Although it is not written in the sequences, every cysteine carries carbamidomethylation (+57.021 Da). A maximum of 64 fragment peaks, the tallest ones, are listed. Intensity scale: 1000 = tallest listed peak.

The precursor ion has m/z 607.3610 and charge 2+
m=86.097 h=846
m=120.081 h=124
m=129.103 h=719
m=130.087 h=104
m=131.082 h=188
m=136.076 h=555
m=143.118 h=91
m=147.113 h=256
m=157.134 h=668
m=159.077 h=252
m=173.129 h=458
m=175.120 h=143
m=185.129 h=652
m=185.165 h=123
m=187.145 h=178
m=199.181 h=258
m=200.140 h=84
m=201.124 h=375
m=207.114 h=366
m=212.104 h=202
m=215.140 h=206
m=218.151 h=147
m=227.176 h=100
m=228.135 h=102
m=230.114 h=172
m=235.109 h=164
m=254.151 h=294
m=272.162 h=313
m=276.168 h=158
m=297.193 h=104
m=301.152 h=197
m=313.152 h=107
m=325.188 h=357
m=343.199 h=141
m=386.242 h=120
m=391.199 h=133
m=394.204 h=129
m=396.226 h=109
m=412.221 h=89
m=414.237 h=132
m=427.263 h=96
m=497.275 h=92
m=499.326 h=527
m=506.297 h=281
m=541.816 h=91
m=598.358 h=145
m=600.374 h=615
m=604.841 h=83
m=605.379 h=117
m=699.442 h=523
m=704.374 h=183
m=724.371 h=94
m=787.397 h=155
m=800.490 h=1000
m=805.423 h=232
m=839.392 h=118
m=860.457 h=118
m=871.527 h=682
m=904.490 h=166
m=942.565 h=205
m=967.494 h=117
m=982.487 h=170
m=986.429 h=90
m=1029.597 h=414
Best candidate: LASAATVTPALAK
Match probability: 99%
Elemental formula: C54H96N14O17
Calculated monoisotopic mass: 1212.7078 Da
Mass error: -0.3 ppm
Precursor neutral mass: 1212.707 Da
Annotation:
immonium L/I	86.097
y1-H2O	129.103
y1-NH3	130.087
AS-CO internal	131.082
y1	147.113
a2	157.134
AS internal	159.077
b2	185.129
y2-H2O	200.140
y2-NH3	201.124
ASA-H2O internal	212.104
y2	218.151
ASA internal	230.114
b3-H2O	254.151
b3	272.162
ASAA internal	301.152
b4-H2O	325.188
b4	343.199
a5	386.242
b5-H2O	396.226
b5	414.237
y9-H2O²⁺	427.263
b6-H2O	497.275
y5	499.326
y11-H2O²⁺	506.297
y12-H2O²⁺	541.816
parent-H2O²⁺	598.358
y6	600.374
y7	699.442
y8	800.490
y9	871.527
y10	942.565
y11	1029.597

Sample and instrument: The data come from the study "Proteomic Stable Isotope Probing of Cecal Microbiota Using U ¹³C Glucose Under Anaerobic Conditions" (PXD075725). Conditions of this sample: organism: mouse cecal microbiota; treatment: 100% U-13C glucose labelling; medium: deoxygenated M9 medium with 0.3 g/L sodium thioglycolate; setting: anaerobic incubation. Protease used: trypsin. Fragmentation was carried out by HCD, with Orbitrap Fusion Lumos as the instrument.